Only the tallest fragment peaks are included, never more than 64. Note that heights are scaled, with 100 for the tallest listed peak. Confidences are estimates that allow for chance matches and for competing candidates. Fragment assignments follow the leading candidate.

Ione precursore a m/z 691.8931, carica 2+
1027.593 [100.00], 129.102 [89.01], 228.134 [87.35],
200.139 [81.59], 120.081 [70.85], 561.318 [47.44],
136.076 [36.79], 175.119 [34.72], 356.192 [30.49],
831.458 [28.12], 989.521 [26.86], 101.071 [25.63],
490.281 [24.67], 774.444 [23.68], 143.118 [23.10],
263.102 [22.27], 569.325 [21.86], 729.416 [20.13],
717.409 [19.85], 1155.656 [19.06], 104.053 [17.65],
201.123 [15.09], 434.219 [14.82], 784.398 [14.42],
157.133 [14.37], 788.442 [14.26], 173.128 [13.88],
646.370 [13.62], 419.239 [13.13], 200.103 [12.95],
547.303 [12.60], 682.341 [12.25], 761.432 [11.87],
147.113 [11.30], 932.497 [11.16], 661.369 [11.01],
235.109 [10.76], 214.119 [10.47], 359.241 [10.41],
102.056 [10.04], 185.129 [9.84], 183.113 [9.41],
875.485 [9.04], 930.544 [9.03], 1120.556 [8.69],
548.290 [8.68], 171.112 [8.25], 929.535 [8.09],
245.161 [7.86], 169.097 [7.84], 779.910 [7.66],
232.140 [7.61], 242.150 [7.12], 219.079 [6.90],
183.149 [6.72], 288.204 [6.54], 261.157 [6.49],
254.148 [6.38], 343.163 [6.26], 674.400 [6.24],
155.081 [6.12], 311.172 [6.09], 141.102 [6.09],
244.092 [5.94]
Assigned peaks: 175.119 (y1+ +R); 419.239 (y3+ +PF); 548.290 (y4+ +E); 661.369 (y5+ +L); 774.444 (y6+ +L); 930.544 (y8+ +GV); 1027.593 (y9+ +P); 1155.656 (y10+ +Q); 228.134 (b2+ +[+57.0215]-VA); 356.192 (b3+ +Q); 569.325 (y10-H2O++); 129.102 (a1+); 200.139 (a2+); 155.081 (internal PG); 200.103 (internal AQ); 254.148 (internal PGV); 101.071 (immonium Q); 102.056 (immonium E); 120.081 (immonium F)
Best hit: [+57.0215]-VAQPGVLLEPFR, 0.70; alternatively something unlisted, 0.30
Neutral mass: 1381.772 Da

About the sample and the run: Conditions of this sample: organism: Synechococcus; treatment: cyanophage infection. The enzyme used for digestion was trypsin. Peptides were fragmented with HCD and the spectra were recorded on Q Exactive.